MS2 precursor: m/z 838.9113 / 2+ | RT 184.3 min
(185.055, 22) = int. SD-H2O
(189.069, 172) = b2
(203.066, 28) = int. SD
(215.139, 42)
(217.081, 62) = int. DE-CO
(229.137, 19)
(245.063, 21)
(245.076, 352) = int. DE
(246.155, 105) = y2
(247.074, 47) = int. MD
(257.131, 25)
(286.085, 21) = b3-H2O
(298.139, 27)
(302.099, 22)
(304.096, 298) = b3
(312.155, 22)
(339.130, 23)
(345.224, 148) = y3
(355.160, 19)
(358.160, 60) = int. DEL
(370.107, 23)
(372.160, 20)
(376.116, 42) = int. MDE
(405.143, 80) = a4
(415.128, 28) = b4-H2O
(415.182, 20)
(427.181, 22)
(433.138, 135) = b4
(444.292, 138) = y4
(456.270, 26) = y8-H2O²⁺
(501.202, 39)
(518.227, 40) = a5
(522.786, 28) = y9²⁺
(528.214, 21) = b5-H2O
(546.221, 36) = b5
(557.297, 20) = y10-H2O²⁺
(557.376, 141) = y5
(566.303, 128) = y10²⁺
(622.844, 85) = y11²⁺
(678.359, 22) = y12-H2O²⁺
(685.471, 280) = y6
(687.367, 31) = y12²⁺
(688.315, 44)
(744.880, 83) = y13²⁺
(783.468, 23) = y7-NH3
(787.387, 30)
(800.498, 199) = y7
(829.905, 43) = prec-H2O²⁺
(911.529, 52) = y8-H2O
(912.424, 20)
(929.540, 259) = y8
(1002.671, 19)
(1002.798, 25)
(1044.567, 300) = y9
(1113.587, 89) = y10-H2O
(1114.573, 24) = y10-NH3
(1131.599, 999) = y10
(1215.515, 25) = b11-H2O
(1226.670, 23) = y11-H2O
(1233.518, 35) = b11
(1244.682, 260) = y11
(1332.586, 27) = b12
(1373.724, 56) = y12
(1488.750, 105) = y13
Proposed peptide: GMDELSDEDKLVVAR
P(correct): 99%
Other contenders: none close
Modifications: none; Elemental formula: C69H117N19O27S; Calculated mass: 1675.8087 Da; Precursor mass error: -0.4 ppm; Organism: Chlorobaculum tepidum; Measured neutral mass: 1675.808 Da; Specificity: one end was not made by the enzyme; Order not shown by the fragments: G1-M2, A14-R15

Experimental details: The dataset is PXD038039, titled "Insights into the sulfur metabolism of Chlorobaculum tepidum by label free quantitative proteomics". The origin of the sample is Chlorobaculum tepidum TLS. Label-free proteomics of the green sulfur bacterium Chlorobaculum tepidum at different metabolic states: sulfur production (10 h), start (20 h) and end (40 h) of sulfur consumption after incubation. Whole cell lysates and purified extracellular sulfur globules were analysed. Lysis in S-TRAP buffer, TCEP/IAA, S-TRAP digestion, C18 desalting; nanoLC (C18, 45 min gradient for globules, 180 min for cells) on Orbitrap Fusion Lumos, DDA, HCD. Sample details: material: whole cell lysate; time: 20 hours post incubation. Cleavage enzyme: trypsin. Fragmentation mode: HCD.